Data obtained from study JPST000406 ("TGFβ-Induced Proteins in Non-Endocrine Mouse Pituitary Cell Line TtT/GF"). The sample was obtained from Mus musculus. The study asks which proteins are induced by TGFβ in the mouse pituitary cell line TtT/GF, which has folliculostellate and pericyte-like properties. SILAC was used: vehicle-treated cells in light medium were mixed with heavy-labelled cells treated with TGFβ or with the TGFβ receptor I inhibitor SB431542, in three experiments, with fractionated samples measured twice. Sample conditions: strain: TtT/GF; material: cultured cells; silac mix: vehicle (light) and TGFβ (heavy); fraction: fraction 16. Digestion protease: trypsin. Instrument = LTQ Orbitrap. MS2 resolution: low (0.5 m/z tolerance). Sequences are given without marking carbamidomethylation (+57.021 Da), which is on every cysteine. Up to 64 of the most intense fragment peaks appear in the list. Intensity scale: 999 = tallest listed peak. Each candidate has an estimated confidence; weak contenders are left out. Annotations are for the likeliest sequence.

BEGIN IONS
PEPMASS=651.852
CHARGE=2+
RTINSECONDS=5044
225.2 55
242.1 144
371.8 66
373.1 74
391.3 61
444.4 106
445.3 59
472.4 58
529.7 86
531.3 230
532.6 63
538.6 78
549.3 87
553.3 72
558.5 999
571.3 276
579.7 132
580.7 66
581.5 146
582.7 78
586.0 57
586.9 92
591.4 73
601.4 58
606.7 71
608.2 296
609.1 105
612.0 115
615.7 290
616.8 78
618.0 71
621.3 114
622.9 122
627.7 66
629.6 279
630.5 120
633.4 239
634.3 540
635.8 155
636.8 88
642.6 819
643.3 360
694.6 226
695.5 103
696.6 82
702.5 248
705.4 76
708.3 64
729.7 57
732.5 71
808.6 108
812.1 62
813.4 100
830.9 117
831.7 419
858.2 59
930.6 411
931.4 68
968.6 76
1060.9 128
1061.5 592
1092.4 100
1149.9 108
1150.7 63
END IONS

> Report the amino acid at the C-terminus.
Lysine [K].

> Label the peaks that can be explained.
571.3 y5; 702.5 y6 +M; 831.7 y7 +E; 930.6 y8 +V; 1061.5 y9 +M; 531.3 y9(2+); 242.1 b2 +LQ; 373.1 b3 +M; 472.4 b4 +V; 601.4 b5 +E; 732.5 b6 +M; 225.2 b2-NH3; 444.4 a4; 642.6 prec-H2O(2+)

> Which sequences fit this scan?
LQMVEMPLAHK(+6.02) (confidence 99%)

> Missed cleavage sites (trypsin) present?
It has none.

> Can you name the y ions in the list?
y5, y6, y7, y8 and y9.

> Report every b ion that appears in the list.
b2, b3, b4, b5 and b6.